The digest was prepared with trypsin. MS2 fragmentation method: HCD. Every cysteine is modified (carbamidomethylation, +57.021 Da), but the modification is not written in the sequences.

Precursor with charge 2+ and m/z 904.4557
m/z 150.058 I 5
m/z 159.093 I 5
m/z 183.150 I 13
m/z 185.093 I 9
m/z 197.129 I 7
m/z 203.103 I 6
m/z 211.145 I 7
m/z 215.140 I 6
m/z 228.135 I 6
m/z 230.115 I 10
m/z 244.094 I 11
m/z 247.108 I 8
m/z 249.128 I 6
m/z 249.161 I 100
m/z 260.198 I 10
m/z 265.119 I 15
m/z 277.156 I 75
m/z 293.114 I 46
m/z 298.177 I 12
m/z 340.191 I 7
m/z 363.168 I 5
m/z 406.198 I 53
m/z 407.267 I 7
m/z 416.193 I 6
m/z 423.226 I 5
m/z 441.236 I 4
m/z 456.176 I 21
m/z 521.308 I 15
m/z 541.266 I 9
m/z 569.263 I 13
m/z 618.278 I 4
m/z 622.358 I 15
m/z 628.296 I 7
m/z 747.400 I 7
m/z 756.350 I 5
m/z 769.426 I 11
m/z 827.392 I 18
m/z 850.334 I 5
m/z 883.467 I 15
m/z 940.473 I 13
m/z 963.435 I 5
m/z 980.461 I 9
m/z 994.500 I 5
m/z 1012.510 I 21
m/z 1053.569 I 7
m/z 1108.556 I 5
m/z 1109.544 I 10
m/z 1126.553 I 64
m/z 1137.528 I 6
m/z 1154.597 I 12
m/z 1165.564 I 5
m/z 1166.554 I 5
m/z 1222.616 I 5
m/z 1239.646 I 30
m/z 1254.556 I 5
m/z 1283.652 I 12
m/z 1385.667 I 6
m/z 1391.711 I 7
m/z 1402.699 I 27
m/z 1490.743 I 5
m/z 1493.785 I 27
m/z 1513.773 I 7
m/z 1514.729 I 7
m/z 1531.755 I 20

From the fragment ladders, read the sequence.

The precursor ion (m/z 904.4557, charge 2+) has a neutral mass of 1806.897 Da.

y series, read from the C-terminus, starting from water plus a proton (19.018):
y2 260.198: +241.180 = a gap (could be K + L/I, in either order)
y3 407.267: +147.069 = F
y4 521.308: +114.041 = N
y5 622.358: +101.050 = T
y6 769.426: +147.068 = F
y7 883.467: +114.041 = N
y8 1012.510: +129.043 = E
y9 1126.553: +114.043 = N
y10 1239.646: +113.093 = L/I
y11 1402.699: +163.053 = Y
y12 1531.755: +129.056 = E
Intact peptide (MH+) less the final y ion: 276.15 = a gap (could be L/I + Y, in either order)

Series: b; read from: N-terminus; start: a proton (1.007):
b2 277.156: +276.149 = a gap (could be L/I + Y, in either order)
b3 406.198: +129.042 = E
b4 569.263: +163.065 = Y

Together the steps give [gap 276.149]EYLNENFTNF[gap 241.180], with each open stretch written as its mass. Mass does not tell L from I, so L stands for either.

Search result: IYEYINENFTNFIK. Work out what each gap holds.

276.149 = IY (calculated 276.147)
241.180 = IK (calculated 241.179)
Calculated mass 1806.883 Da; observed 1806.897 Da.

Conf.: confident, 99%
Ions assigned:
* 260.20 = y2
* 407.27 = y3
* 521.31 = y4
* 622.36 = y5
* 769.43 = y6
* 883.47 = y7
* 1012.51 = y8
* 1126.55 = y9
* 1239.65 = y10
* 1402.70 = y11
* 1531.76 = y12
* 277.16 = b2
* 406.20 = b3
* 569.26 = b4
* 994.50 = y8-H2O
* 1108.56 = y9-H2O
* 1109.54 = y9-NH3
* 1222.62 = y10-NH3
* 1385.67 = y11-NH3
* 1514.73 = y12-NH3
* 249.16 = a2
* 541.27 = a4
* 228.14 = int IN
* 244.09 = int NE
* 265.12 = int YE-CO
* 293.11 = int YE
* 363.17 = int NFT
* 456.18 = int YEY